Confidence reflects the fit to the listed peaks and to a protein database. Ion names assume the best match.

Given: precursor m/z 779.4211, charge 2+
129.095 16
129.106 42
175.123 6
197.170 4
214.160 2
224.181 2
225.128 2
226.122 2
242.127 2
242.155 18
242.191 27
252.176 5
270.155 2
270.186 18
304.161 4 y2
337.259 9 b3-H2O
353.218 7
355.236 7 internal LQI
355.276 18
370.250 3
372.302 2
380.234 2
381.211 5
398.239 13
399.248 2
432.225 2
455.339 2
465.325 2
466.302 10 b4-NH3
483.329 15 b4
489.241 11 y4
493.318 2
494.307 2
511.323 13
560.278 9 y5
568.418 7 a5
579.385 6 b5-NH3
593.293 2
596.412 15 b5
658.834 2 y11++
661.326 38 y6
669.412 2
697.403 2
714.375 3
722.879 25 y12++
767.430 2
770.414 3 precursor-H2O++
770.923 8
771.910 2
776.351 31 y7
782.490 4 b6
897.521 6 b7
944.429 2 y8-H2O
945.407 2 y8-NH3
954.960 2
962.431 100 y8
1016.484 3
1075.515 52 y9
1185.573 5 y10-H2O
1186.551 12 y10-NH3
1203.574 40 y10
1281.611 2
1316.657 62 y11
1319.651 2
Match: IKLQIWDTAGQER, probability 0.55; alternatively IKLQLWDTAGQER, probability 0.20; alternatively IKIQLWDTAGQER, probability 0.20

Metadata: The sample analysed here came from Homo sapiens. The protease used was trypsin. Dissociation method: HCD.